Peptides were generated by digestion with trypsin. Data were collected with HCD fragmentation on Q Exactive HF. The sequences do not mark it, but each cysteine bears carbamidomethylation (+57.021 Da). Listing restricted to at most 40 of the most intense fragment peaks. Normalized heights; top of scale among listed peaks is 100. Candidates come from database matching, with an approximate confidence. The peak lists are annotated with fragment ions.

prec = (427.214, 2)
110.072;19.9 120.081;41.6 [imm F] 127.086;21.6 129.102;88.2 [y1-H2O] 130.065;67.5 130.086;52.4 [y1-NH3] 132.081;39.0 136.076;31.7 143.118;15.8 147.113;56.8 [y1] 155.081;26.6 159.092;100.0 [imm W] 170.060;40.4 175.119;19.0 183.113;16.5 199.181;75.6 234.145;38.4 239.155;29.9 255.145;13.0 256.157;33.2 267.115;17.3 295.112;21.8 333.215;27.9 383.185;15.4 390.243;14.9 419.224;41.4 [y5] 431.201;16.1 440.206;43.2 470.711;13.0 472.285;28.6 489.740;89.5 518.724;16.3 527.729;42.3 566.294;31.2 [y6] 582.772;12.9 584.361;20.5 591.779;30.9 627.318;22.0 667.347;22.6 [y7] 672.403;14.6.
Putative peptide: WTFGGGTK (fairly confident)
Modified residues: none; Calculated mass: 852.4130 Da; Intensity explained: 32%; Cleavages seen: 4 of 7; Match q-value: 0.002; Order not fixed by the main ion series: G4-T7